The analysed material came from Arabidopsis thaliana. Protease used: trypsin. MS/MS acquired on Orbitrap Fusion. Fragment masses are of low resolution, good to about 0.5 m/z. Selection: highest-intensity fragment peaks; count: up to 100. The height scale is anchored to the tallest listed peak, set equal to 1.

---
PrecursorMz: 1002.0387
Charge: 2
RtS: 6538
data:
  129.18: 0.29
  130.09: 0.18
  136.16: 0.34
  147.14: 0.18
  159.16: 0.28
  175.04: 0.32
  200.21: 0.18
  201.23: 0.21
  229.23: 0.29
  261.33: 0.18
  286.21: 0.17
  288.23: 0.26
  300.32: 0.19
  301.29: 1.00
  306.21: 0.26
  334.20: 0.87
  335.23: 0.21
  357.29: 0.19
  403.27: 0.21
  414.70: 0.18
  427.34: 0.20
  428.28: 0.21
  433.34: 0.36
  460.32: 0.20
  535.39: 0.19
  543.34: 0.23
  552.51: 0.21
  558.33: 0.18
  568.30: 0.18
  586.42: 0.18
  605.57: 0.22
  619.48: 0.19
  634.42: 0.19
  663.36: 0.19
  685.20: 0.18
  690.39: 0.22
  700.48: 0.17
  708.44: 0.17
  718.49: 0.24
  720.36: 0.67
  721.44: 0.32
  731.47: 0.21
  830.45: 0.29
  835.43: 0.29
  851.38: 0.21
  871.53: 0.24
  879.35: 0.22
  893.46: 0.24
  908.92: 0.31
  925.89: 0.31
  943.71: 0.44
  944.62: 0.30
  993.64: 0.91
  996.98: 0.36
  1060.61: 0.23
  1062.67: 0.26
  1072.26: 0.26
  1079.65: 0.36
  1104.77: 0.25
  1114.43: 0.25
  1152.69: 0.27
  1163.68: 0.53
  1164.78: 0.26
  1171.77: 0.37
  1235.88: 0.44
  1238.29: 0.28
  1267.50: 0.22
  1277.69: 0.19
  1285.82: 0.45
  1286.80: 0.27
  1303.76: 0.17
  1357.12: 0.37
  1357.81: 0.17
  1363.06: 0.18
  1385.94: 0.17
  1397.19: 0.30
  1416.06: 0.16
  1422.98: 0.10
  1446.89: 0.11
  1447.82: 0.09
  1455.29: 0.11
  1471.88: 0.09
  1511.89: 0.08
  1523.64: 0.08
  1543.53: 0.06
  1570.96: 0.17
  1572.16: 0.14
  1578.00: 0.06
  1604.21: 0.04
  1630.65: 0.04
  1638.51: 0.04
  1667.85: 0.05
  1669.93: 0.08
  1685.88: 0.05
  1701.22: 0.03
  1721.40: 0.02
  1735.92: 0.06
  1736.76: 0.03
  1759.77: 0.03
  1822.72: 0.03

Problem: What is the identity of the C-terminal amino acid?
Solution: Lysine (K)

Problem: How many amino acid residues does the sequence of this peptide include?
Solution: Residues: 17.

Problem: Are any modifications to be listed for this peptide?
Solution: Modifications to report: none.

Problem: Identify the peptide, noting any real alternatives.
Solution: FWVWVDQVLVTDTIPGK (confidence 0.99)

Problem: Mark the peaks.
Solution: 147.14 = y1, 301.29 = y3, 731.47 = y7, 830.45 = y8, 943.71 = y9, 1285.82 = y12, 1570.96 = y14, 1669.93 = y15, 334.20 = b2, 433.34 = b3, 619.48 = b4, 718.49 = b5, 1060.61 = b8, 129.18 = y1-H2O, 700.48 = b5-H2O, 1471.88 = b12-NH3, 1685.88 = b14-NH3, 306.21 = a2, 690.39 = a5, 159.16 = imm W, 1286.80 = y12 13C, 1572.16 = y14 13C

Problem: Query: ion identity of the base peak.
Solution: Identity of m/z 301.29: y3 - the last 3 residues (PGK), charge 1+.

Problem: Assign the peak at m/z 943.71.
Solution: The ion y9 accounts for m/z 943.71: the last 9 residues (LVTDTIPGK), charge 1+.